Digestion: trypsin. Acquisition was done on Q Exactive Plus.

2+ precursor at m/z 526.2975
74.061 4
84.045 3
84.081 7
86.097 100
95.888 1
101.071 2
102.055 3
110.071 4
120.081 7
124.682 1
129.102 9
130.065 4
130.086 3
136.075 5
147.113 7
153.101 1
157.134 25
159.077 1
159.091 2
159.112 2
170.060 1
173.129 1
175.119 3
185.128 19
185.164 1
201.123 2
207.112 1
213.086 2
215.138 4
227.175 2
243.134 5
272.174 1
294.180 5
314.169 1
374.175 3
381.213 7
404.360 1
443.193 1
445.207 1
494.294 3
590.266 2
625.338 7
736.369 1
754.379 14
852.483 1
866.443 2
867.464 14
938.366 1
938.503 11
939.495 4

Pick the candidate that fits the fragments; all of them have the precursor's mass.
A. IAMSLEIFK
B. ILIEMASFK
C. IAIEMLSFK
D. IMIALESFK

C, sequence IAIEMLSFK. The counts of b and y ions that match are 5 for A, 5 for B, 9 for C and 4 for D.

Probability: 99%
Identified fragments:
84.045,immonium E-H2O
84.081,immonium K-NH3
86.097,immonium L/I
102.055,immonium E
120.081,immonium F
129.102,y1-H2O
130.086,y1-NH3
147.113,y1
157.134,a2
173.129,LS-CO internal
185.128,b2
201.123,LS internal
215.138,IE-CO internal
243.134,IE internal
294.180,y2
314.169,AIE internal
374.175,IEM internal
381.213,y3
494.294,y4
625.338,y5
736.369,y6-H2O
754.379,y6
867.464,y7
938.503,y8